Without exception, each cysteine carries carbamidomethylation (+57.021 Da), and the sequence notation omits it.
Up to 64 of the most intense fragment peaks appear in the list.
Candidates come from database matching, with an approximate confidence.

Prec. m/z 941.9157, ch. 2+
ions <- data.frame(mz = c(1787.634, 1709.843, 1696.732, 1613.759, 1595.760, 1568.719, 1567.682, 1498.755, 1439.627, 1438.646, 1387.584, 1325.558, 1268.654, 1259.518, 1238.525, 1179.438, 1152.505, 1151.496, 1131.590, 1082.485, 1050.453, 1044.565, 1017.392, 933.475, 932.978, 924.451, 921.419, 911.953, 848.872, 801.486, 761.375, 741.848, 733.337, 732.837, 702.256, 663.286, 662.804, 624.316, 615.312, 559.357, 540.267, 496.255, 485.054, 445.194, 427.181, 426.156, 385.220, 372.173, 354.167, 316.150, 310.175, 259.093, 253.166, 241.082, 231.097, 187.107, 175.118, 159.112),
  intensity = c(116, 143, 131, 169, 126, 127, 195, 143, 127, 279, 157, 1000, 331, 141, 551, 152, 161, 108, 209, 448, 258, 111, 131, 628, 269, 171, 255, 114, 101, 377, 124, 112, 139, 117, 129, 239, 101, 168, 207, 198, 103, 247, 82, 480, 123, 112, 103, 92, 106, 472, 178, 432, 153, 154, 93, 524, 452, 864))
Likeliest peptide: SVEELSSTECHQWYK
Confidence: firm, 99%
Mods: only the fixed ones
Chemical formula: C81H119N21O29S
Theoretical neutral mass: 1881.8203 Da
Explained intensity: 55%
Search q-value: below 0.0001
Species: Homo sapiens
Observed mass: 1881.817 Da
Order not shown by the fragments: S1-V2, Y14-K15
Peak labels:
159.112: a2
187.107: b2
231.097: int. TE
241.082: int. EE-H2O
259.093: int. EE
310.175: y2
316.150: b3
426.156: int. CHQ
427.181: b4-H2O
445.194: b4
496.255: y3
540.267: b5-H2O
624.316: y4
663.286: y10++
761.375: y5
848.872: y13++
921.419: y6
1050.453: y7
1151.496: y8
1238.525: y9
1259.518: b11
1325.558: y10
1387.584: b12
1438.646: y11
1567.682: y12
1696.732: y13
Looks chimeric with: LRDTEHSQDLESALIR, 2+, precursor 941.98. Ions: y1 175.118, b3 385.220, y5 559.357, b5 615.312, y7 801.486, y9 1044.565, b9 1082.485, y13 1498.755, b14 1595.760

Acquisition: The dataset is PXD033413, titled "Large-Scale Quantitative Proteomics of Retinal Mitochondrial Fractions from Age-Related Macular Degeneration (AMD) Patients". Sample: Homo sapiens. Conditions of this sample: material: retinal pigment epithelium, organelle-enriched fraction; clinical group: early AMD (Minnesota Grading System stage 2). The sample was digested using trypsin. The peptides were measured on Orbitrap Fusion Lumos.